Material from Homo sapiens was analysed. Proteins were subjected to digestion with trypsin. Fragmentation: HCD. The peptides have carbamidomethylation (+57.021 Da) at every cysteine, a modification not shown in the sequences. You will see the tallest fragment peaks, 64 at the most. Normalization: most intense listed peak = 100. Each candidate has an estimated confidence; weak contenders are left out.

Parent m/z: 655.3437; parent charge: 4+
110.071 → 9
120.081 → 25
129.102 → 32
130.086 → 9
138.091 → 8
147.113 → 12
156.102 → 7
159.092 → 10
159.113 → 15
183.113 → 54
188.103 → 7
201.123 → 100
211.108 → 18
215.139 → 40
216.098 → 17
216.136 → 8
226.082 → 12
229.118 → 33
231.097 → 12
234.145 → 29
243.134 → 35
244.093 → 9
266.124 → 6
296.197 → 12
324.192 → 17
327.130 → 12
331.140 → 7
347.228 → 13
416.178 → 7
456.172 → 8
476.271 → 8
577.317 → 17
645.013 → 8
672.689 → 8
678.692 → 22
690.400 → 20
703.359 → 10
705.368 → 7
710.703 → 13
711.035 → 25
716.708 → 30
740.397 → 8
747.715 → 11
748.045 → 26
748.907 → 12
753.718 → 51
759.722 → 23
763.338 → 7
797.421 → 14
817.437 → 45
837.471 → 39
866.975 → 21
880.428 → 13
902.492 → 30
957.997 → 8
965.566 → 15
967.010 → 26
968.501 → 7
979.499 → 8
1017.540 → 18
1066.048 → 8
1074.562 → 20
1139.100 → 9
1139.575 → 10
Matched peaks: 201.12 [a2], 817.44 [y13 2+], 215.14 [internal-LT], 837.47 [y7], 243.13 [internal-IE], 229.12 [b2], 129.10 [y1-H2O], 902.49 [y15 2+], 716.71 [y18 3+], 234.15 [y2], 967.01 [y16 2+], 120.08 [immonium F], 759.72 [y19 3+], 678.69 [y17 3+], 866.98 [y14 2+], 1074.56 [y18 2+], 690.40 [y6], 1017.54 [y17 2+], 211.11 [b2-H2O], 577.32 [y5], 324.19 [b3-H2O], 216.10 [internal-NT], 965.57 [y8], 797.42 [y20 3+], 347.23 [y3], 226.08 [internal-EN-H2O], 748.91 [y12 2+], 147.11 [y1], 231.10 [internal-TE], 130.09 [y1-NH3], 244.09 [internal-EN], 110.07 [immonium H], 740.40 [y12-NH3 2+], 1066.05 [y18-NH3 2+], 216.14 [y2-H2O], 958.00 [y16-H2O 2+], 476.27 [y4], 645.01 [y16 3+], 188.10 [internal-NT-CO], 416.18 [internal-NTEA], 266.12 [internal-HQ]
Sequence: EVIENTEAVHQQFQKFLTEISK [high]
Modifications: none
Elemental formula: C117H184N30O38
Mass error: +2.6 ppm
Matched intensity: 71%
Protein: Serpin B13 (SERPINB13, Q9UIV8)
Residues whose order the peaks leave open: E1-V2, Q11-Q14